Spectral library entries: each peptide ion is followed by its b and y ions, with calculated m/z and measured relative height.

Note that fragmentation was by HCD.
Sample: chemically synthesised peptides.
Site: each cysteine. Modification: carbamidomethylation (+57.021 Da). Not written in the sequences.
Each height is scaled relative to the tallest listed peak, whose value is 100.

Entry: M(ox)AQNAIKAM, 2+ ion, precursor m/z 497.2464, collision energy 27
150.058	50	y1
219.080	48	b2
221.095	57	y2
347.138	35	b3
349.190	100	y3
387.202	8	b7++
388.210	8	y7++
422.721	33	b8++
423.729	3	y8++
461.181	11	b4
462.274	32	y4
532.218	60	b5
533.312	23	y5
645.302	51	b6
647.354	57	y6
773.397	7	b7
775.413	45	y7
844.435	24	b8

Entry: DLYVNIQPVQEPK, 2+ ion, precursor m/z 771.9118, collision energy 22
229.118	19	b2
244.166	22	y2
373.208	12	y3
392.182	75	b3
491.250	34	b4
501.267	10	y4
526.790	4	y9++
576.325	12	y10++
600.335	2	y5
605.293	21	b5
657.856	23	y11++
697.388	100	y6
718.377	45	b6
825.446	69	y7
846.436	18	b7
938.531	32	y8
943.488	1	b8
1042.557	3	b9
1052.573	87	y9
1151.642	33	y10
1170.615	4	b10
1299.658	6	b11
1314.705	4	y11

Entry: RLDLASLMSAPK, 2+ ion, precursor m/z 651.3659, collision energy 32
147.113	15	y1
244.166	100	y2
270.192	2	b2
315.203	8	y3
385.219	13	b3
402.235	6	y4
450.752	3	b8++
459.260	1	y9++
494.268	3	b9++
498.303	2	b4
533.275	3	y5
569.341	4	b5
656.373	8	b6
733.391	2	y7
769.457	17	b7
804.428	1	y8
900.497	8	b8
917.512	5	y9
987.529	15	b9
1058.566	53	b10

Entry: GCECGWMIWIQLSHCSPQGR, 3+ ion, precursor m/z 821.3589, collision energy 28
175.119	7	y1
218.059	56	b2
347.102	24	b3
457.252	10	y4
464.706	3	y8++
507.133	8	b4
521.248	6	y9++
544.284	13	y5
564.154	6	b5
585.278	12	y10++
641.820	20	y11++
704.314	16	y6
734.859	76	y12++
750.233	12	b6
791.401	56	y13++
841.373	16	y7
856.922	100	y14++
881.274	2	b7
928.405	32	y8
949.961	35	y15++
978.472	98	y16++
1041.489	18	y9
1058.487	73	y17++
1123.009	48	y18++
1169.548	22	y10
1282.632	12	y11
1468.711	13	y12
1581.795	2	y13

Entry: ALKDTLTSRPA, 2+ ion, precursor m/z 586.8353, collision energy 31
185.128	7	b2
187.108	9	y2
313.223	4	b3
343.209	3	y3
428.250	16	b4
430.241	10	y4
493.785	10	b9++
494.775	100	y9++
529.298	7	b5
531.289	31	y5
542.311	4	b10++
551.317	14	y10++
644.373	21	y6
745.420	39	y7
860.447	80	y8
986.563	5	b9
988.542	22	y9

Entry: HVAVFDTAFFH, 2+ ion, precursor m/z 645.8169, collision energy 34
156.077	100	y1
237.135	80	b2
303.145	45	y2
308.172	19	b3
385.695	1	b7++
407.240	13	b4
450.214	16	y3
521.251	5	y4
577.287	1	y10++
622.298	6	y5
669.336	4	b6
737.325	3	y6
770.383	3	b7
841.420	8	b8
884.394	6	y7
983.462	3	y8
988.489	5	b9
1054.499	14	y9
1135.557	2	b10
1153.568	3	y10

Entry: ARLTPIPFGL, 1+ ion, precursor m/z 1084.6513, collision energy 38
189.123	2	y2
228.146	25	b2
336.192	24	y3
341.230	7	b3
433.245	100	y4
442.277	13	b4
539.330	1	b5
546.329	6	y5
643.381	11	y6
652.414	11	b6
749.467	2	b7
953.557	5	b9

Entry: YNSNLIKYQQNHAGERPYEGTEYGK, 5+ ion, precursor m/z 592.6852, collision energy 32
147.113	43	y1
204.134	49	y2
278.114	29	b2
365.146	6	b3
367.198	43	y3
496.240	6	y4
531.915	18	y14+++
569.929	6	y15+++
587.617	7	b15+++
654.309	12	y6
655.301	12	y17+++
693.320	53	y12++
709.656	61	y18+++
728.839	60	y13++
752.371	100	b12++
790.049	49	y20+++
797.368	24	y14++
816.400	6	b14++
822.060	6	b21+++
827.743	14	y21+++
854.390	21	y15++
865.758	12	y22+++
918.419	11	y16++
919.428	4	b23+++
982.448	14	y17++
1043.468	7	y9
1063.980	25	y18++

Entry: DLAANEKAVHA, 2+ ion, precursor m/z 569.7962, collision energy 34
227.114	67	y2
229.118	100	b2
300.155	53	b3
326.182	12	y3
327.682	1	y6++
371.193	8	b4
384.704	13	y7++
397.219	21	y4
420.222	28	y8++
455.741	42	y9++
485.235	2	b5
512.283	7	y10++
525.314	13	y5
654.357	10	y6
742.373	1	b7
768.400	23	y7
813.410	10	b8
839.437	26	y8
910.474	24	y9
912.479	13	b9

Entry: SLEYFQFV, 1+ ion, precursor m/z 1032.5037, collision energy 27
118.086	16	y1
201.123	30	b2
265.155	20	y2
330.166	96	b3
393.213	54	y3
493.229	100	b4
540.282	29	y4
640.298	65	b5
703.345	14	y5
768.356	69	b6
915.425	59	b7

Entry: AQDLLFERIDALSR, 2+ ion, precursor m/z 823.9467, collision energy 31
175.119	21	y1
200.103	11	b2
262.151	3	y2
315.130	27	b3
375.235	3	y3
415.746	15	y7++
428.214	12	b4
446.272	77	y4
541.298	3	b5
553.801	5	y9++
561.299	5	y5
601.314	3	b10++
610.343	4	y10++
666.885	100	y11++
674.383	7	y6
724.399	8	y12++
830.484	3	y7
973.510	3	b8
1201.621	50	b10
1272.658	4	b11
1385.742	4	b12
1472.774	10	b13

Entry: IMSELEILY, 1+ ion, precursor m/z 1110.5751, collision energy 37
182.081	4	y1
245.132	67	b2
295.165	10	y2
332.164	40	b3
461.206	100	b4
574.291	18	b5
703.333	13	b6
816.417	1	b7

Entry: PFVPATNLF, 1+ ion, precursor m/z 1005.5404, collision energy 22
245.128	2	b2
344.197	4	b3
441.250	2	b4
494.261	1	y4
512.287	7	b5
613.334	9	b6
662.351	100	y6
727.377	9	b7
761.419	11	y7
840.461	29	b8